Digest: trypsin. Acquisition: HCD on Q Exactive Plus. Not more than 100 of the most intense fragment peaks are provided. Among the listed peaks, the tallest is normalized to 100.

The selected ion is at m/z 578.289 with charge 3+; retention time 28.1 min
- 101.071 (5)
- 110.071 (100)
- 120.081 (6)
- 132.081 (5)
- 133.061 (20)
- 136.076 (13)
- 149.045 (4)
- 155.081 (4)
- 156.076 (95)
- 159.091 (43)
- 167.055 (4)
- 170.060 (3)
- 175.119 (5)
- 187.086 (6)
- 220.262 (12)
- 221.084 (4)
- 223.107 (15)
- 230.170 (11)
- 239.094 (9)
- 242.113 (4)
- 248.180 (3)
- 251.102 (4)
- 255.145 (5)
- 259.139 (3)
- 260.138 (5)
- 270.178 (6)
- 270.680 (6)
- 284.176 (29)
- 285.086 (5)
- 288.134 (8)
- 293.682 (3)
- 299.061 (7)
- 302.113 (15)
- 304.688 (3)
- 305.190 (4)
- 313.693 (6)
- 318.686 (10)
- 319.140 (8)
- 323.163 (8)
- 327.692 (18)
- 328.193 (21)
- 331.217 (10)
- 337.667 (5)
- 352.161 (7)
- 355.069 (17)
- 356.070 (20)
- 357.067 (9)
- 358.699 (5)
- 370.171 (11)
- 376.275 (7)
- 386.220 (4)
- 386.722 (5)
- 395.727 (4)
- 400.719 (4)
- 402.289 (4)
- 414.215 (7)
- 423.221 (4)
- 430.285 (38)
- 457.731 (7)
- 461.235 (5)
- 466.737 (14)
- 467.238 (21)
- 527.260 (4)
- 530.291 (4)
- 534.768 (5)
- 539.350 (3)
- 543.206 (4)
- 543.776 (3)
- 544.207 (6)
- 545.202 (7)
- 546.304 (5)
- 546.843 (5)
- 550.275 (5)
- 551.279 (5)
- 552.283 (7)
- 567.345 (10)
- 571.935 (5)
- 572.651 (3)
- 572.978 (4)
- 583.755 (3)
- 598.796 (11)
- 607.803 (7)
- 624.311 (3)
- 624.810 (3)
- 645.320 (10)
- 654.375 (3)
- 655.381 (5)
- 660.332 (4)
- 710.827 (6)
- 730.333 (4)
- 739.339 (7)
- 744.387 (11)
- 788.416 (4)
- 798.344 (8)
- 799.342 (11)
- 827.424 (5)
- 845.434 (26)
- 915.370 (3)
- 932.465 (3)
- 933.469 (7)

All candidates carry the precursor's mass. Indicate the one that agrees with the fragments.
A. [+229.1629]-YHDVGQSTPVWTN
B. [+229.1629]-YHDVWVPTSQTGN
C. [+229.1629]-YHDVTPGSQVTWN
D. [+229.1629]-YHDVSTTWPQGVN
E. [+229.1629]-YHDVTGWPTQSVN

Select C ([+229.1629]-YHDVTPGSQVTWN).

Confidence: 99%
Assignments:
  101.07 immonium Q
  110.07 immonium H
  133.06 y1
  136.08 immonium Y
  159.09 immonium W
  230.17 tag ion
  242.11 int PGS
  302.11 y2-17
  319.14 y2
  323.16 b3(2+)
  352.16 int HDV
  370.17 int PGSQ
  414.22 b5-18(2+)
  423.22 b5(2+)
  530.29 b2
  534.77 b8-18(2+)
  543.78 b8(2+)
  598.80 b9-18(2+)
  607.80 b9(2+)
  645.32 b3
  744.39 b4
  827.42 b5-18
  845.43 b5